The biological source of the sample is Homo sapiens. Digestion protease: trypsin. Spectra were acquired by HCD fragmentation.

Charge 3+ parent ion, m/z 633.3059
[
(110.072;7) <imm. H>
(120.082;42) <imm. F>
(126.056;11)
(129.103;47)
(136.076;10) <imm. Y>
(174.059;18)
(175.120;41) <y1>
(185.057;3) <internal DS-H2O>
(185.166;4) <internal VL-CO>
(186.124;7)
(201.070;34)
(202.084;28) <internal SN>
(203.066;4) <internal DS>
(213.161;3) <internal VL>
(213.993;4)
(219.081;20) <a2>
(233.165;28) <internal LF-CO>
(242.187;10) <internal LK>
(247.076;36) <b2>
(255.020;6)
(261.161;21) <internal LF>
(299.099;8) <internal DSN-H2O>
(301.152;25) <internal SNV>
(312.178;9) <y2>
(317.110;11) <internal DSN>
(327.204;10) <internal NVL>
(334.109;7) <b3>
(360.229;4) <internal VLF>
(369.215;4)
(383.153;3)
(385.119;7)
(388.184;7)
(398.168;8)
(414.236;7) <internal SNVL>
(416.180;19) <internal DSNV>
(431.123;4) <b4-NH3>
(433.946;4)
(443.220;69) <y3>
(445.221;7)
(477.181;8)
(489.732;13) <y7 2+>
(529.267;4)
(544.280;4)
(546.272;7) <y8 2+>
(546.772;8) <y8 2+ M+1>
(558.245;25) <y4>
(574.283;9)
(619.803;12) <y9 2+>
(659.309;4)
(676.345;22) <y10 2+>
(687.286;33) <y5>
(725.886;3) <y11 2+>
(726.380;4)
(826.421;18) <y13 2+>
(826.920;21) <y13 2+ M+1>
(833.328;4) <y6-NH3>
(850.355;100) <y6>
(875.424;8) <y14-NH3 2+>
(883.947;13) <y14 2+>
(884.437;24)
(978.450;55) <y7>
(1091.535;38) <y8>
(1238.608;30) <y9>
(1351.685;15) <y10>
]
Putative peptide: MDSNVLFLKYEDMHR
Estimated confidence: near certain, 99%
Could also be: nothing close
Modifications: none | Chemical formula: C83H128N22O25S2 | Species: Homo sapiens